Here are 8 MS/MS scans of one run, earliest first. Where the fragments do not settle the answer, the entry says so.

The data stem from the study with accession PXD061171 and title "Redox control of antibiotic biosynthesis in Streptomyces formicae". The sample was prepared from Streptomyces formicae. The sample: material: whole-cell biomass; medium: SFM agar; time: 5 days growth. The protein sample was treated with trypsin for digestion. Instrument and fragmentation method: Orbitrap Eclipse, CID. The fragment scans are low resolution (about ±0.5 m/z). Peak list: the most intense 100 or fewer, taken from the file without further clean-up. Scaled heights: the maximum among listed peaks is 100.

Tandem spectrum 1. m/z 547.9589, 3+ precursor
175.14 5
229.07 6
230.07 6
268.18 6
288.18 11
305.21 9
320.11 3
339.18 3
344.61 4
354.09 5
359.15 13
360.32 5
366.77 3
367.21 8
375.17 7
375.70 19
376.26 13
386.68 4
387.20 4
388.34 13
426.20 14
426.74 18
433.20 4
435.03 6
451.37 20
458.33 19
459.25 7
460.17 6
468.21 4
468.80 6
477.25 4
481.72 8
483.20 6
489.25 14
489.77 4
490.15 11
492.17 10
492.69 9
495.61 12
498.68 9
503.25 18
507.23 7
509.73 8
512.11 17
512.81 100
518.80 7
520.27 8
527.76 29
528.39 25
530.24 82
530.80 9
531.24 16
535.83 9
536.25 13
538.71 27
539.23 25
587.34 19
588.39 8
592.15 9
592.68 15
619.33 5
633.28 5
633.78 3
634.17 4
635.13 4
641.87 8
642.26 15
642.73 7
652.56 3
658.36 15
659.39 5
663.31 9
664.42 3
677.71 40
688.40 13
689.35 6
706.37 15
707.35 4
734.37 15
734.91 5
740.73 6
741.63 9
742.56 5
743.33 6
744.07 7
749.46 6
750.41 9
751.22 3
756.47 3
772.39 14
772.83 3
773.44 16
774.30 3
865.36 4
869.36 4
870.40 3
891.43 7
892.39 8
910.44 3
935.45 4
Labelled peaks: none made
Proposed peptide: no reliable match

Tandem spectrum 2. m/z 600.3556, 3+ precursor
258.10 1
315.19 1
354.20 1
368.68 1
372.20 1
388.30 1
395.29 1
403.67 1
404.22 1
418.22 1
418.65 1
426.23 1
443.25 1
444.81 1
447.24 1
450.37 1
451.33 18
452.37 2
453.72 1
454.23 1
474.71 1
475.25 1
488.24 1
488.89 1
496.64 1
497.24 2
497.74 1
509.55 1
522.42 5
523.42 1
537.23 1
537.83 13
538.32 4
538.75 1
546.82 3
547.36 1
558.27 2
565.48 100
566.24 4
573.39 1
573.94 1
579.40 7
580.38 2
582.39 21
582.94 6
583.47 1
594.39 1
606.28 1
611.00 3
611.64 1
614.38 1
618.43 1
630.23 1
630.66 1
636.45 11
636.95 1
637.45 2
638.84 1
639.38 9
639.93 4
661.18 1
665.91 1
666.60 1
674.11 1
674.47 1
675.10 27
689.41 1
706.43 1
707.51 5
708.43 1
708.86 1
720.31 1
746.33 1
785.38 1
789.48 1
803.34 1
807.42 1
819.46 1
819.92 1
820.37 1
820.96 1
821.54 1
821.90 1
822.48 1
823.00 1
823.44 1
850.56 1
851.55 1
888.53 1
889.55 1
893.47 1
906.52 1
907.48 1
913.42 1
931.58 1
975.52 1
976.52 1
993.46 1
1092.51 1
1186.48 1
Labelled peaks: none made
Proposed peptide: unknown

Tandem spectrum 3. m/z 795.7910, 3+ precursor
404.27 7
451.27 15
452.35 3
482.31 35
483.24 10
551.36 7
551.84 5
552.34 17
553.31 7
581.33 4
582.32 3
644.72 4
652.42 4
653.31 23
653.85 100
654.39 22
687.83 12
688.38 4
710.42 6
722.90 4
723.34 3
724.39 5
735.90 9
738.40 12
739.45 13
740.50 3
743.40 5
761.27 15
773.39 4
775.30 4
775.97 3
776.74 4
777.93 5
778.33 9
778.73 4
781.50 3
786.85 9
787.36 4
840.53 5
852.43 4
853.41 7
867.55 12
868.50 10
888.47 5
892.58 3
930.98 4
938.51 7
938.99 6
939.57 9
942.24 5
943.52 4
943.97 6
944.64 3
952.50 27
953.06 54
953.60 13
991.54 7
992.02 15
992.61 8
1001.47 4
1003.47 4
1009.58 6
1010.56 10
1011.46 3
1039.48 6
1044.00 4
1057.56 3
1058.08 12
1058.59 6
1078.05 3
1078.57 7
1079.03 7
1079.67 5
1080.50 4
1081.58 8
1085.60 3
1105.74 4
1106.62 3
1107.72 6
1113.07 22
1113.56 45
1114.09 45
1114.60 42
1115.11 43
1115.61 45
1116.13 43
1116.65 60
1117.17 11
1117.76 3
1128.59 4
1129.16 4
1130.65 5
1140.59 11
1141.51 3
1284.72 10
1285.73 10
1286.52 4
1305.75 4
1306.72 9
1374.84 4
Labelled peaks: 482.31 y4 | 840.53 y8 | 1003.47 y9 +Y | 1284.72 y12 +PLA | 991.54 y19++ | 404.27 b1 +[TMTpro]-V | 952.50 b16++ | 1058.08 b18++ +PL | 483.24 y4 13C | 1285.73 y12 13C
Proposed peptide: [TMTpro]-VVSQGVARPLAYGATEPLPR
Confidence: 0.35
Lower-ranked matches: none of these 0.65

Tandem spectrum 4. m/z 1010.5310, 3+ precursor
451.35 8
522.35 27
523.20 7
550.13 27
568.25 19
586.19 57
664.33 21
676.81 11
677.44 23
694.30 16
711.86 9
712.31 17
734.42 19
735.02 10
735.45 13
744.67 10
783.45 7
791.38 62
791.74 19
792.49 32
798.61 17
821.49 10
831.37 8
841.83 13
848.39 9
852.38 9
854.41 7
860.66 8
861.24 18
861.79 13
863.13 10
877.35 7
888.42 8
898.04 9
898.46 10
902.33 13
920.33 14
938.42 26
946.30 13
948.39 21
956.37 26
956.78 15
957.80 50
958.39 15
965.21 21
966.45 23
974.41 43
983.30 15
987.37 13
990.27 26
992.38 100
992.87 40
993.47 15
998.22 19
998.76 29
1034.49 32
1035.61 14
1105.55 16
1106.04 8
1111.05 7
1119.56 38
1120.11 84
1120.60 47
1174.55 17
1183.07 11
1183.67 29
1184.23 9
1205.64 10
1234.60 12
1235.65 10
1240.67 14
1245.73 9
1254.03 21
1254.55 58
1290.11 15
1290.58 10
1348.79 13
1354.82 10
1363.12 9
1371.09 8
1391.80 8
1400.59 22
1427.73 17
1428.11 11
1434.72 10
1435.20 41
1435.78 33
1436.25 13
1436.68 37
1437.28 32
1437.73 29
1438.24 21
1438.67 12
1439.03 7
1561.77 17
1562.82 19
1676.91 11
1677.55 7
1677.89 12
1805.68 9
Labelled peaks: none made
Proposed peptide: not identified

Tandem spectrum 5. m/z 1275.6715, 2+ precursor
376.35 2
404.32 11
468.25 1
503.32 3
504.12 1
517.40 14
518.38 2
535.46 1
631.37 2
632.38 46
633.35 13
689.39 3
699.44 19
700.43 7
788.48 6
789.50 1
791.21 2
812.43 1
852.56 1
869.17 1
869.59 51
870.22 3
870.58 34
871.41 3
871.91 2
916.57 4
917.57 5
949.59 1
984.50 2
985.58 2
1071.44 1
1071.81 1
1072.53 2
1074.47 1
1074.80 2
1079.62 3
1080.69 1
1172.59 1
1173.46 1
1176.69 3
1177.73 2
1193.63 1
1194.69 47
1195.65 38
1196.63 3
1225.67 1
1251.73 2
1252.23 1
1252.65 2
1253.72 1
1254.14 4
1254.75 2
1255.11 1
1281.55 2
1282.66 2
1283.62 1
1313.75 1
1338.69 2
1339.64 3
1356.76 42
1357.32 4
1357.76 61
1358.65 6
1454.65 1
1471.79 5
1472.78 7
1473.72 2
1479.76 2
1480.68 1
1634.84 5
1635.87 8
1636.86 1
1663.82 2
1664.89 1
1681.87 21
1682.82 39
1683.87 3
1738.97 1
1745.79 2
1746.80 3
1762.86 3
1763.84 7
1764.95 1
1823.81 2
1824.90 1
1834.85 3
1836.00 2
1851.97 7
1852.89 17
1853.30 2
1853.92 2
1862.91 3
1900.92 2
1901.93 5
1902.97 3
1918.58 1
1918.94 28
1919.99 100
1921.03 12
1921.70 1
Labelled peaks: none made
Proposed peptide: no reliable match

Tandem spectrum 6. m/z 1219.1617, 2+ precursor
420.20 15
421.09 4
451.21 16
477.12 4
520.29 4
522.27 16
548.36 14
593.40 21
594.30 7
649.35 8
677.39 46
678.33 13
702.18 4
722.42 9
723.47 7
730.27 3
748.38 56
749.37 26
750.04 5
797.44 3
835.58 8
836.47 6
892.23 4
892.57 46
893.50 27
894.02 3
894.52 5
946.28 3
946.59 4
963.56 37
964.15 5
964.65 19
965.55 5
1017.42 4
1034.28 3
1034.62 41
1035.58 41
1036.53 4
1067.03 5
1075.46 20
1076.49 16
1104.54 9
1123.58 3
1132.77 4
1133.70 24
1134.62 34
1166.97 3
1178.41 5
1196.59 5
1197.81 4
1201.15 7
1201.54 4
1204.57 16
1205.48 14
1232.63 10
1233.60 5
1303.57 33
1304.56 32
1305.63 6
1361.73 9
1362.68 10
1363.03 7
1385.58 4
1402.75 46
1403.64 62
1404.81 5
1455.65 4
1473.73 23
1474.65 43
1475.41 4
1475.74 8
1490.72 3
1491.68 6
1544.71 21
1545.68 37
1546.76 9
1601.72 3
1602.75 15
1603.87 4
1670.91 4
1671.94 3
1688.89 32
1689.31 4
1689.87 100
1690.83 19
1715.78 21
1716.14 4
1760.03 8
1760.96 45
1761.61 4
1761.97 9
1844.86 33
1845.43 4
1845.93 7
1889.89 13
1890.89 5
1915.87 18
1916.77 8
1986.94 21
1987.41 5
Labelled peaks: none made
Proposed peptide: none found

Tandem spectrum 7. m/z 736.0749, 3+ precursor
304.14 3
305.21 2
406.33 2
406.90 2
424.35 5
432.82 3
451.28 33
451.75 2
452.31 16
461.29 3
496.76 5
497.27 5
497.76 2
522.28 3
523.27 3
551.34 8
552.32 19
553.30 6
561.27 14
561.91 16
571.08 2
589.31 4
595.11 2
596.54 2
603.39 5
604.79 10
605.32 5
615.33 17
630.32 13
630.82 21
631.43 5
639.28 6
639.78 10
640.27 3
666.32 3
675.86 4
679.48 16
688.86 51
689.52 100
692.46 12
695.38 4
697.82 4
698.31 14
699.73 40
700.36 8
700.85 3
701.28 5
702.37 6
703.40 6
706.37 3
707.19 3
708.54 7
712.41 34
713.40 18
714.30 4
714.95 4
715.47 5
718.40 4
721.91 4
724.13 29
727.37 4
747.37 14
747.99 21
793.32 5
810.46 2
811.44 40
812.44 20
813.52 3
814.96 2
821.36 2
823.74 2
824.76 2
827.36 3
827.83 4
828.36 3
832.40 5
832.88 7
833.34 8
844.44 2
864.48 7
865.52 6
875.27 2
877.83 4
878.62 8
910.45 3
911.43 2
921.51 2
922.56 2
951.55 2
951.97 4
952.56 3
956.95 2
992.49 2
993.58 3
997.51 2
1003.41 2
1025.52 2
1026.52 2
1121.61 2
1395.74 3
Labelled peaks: none made
Proposed peptide: no confident match

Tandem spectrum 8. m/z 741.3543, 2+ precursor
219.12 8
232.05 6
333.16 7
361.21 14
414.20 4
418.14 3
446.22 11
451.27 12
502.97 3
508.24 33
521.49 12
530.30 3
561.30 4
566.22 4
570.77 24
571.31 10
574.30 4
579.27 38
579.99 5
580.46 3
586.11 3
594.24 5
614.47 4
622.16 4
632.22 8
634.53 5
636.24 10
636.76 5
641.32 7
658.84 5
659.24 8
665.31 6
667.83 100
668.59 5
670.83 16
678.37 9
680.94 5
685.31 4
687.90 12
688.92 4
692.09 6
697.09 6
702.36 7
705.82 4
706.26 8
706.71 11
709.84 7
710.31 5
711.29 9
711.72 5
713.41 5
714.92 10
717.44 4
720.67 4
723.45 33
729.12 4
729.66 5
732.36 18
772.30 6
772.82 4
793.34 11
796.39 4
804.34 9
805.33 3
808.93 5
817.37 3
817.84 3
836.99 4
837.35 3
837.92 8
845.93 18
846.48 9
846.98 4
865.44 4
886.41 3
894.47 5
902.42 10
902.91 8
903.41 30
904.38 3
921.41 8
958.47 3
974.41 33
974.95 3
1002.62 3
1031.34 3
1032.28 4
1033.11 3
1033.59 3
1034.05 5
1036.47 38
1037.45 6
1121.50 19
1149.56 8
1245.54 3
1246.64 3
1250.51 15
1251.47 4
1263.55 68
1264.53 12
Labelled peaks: none made
Proposed peptide: unassigned